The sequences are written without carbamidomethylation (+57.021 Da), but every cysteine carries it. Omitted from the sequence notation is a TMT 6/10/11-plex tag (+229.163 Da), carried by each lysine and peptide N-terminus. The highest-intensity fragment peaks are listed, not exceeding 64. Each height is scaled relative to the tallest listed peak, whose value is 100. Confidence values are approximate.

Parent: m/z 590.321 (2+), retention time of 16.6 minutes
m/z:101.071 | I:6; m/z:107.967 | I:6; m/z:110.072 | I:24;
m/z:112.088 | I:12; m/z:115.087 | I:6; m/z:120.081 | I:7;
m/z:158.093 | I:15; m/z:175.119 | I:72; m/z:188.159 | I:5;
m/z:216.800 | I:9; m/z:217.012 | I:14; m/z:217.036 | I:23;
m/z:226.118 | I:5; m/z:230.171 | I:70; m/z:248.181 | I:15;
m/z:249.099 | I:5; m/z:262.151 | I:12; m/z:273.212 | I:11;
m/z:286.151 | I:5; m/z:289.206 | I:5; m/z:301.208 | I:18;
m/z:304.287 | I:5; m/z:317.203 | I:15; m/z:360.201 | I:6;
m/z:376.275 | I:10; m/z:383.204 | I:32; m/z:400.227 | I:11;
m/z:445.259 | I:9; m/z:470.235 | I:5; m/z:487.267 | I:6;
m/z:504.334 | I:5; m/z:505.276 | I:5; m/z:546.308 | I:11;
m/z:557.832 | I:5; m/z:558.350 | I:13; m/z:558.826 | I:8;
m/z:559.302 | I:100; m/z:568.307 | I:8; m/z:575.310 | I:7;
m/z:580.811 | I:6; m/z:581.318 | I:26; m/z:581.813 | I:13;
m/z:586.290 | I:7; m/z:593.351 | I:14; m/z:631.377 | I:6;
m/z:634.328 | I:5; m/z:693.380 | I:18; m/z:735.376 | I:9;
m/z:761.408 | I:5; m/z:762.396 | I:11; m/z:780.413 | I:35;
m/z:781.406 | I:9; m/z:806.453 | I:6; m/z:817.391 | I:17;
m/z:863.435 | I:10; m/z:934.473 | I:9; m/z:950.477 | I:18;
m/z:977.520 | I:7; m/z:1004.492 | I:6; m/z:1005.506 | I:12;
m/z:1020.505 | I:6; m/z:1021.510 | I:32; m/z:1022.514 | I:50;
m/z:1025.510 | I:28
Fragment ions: 175.12 [y1+ +R], 400.23 [y4+ +PGA], 487.27 [y5+ +S], 634.33 [y6+ +F], 735.38 [y7+ +T], 863.44 [y8+ +Q], 317.20 [b1+ +S], 445.26 [b2+ +Q], 546.31 [b3+ +T], 693.38 [b4+ +F], 780.41 [b5+ +S], 934.47 [b7+ +PG], 1005.51 [b8+ +A], 158.09 [y1-NH3+], 286.15 [y3-NH3+], 383.20 [y4-NH3+], 470.24 [y5-NH3+], 762.40 [b5-H2O+], 289.21 [a1+], 977.52 [a8+], 581.32 [precursor-H2O++], 581.81 [precursor-NH3++], 226.12 [int. PGA], 101.07 [Imm-Q], 112.09 [Imm-R-NH3], 120.08 [Imm-F], 230.17 [intact tag]
Possible sequences:
  SQTFSPGAR: 0.99
Modified residues: only the fixed ones; Elemental formula: C48[13C]4H83N14[15N]O16; Explained intensity: 46%; Observed mass: 1178.627 Da; Residues the ladder does not order: P6-G7

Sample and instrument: Organism: Rattus norvegicus. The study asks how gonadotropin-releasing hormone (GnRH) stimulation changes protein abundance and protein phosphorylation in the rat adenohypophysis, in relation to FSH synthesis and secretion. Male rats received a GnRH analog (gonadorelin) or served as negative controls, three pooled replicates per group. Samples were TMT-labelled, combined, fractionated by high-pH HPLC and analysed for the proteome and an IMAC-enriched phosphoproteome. Conditions of this sample: material: adenohypophysis; multiplexed conditions: negative control and GnRH (gonadorelin) treated. The proteins were cleaved with trypsin. Peptides were fragmented with HCD and the spectra were recorded on Q Exactive HF.